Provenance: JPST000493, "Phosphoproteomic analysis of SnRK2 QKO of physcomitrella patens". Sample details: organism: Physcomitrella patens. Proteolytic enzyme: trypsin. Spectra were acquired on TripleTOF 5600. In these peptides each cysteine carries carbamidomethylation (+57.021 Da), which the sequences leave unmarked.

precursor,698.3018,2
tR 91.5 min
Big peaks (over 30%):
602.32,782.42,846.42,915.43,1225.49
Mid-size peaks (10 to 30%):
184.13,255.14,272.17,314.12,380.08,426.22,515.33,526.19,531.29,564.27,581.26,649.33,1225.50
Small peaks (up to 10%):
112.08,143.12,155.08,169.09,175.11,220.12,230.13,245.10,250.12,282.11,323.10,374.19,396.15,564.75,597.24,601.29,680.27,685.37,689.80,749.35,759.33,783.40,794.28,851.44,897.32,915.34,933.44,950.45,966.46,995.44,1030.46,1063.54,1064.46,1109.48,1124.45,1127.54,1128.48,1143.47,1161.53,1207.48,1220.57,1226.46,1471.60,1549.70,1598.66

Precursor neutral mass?
1394.589 Da [(m/z − 1.00728) × 2].

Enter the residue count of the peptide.
Residue count: 13.

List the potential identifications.
GIPDS(+79.97)PM(+15.99)AGTTPR
Match probability: 0.99

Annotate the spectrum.
272.17: y2 | 531.29: y5 | 602.32: y6 | 749.35: y7 | 846.42: y8 | 1225.49: y11 | 794.28: b7 | 1124.45: b11 | 685.37: y7-CH4SO | 782.42: y8-CH4SO | 915.43: y9-H3PO4 | 1030.46: y10-H3PO4 | 1127.54: y11-H3PO4 | 1207.48: y11-H2O | 564.27: y11-H3PO4^2 | 143.12: a2 | 689.80: precursor-NH3^2 | 380.08: internal PDS(+79.97)

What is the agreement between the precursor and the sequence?
By calculation the m/z is 698.3023, which means an error of -0.8 ppm.

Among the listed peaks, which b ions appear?
b7 and b11.

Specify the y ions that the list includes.
y2, y5, y6, y7, y8 and y11.